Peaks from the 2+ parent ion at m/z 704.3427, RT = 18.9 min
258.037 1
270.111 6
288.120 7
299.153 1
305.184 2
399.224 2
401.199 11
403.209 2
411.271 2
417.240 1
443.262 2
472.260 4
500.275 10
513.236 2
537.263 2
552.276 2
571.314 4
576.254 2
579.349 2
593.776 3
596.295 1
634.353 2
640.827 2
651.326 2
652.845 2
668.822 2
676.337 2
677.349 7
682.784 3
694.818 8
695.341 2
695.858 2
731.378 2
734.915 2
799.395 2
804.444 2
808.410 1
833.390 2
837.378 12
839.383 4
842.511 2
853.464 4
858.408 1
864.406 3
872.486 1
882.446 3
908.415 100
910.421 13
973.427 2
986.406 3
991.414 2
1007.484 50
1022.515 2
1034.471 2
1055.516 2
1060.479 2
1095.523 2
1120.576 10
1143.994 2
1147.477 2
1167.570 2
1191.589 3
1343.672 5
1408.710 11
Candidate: DTALVAC(+57.02)TDGVGTK (0.99)
Chemical formula: C57H98N16O23S
Calculated monoisotopic mass: 1406.6711 Da
Precursor error: -0.2 ppm
Intensity explained: 65%
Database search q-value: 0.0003
Measured neutral mass: 1406.671 Da
Order not shown by the fragments: D1-T2, T8-V11, G12-K14
Peak assignments:
305.184  y3
677.349  y7
837.378  y8
908.415  y9
1007.484  y10
1120.576  y11
1191.589  y12
596.295  y12 2+
288.120  b3
401.199  b4
500.275  b5
571.314  b6
443.262  y5-H2O
552.276  y11-NH3 2+
270.111  b3-H2O
986.406  b10-H2O
695.341  parent-H2O 2+

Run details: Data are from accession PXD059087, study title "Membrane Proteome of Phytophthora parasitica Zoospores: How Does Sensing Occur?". Sampled organism(s): Phytophthora nicotianae. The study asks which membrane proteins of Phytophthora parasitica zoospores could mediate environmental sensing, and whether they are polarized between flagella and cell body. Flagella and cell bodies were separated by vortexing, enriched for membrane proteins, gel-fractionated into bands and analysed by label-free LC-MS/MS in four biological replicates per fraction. Recorded for this sample: material: zoospore cell body membrane fraction; time: zoospore stage; medium: V8 liquid medium, then 2% water agar for 7 days, zoospores released in water; extract: membrane-enriched (Mem-PER), SDS-PAGE gel band in-gel tryptic digest. The proteins underwent trypsin digestion. The peptides were measured on timsTOF Pro.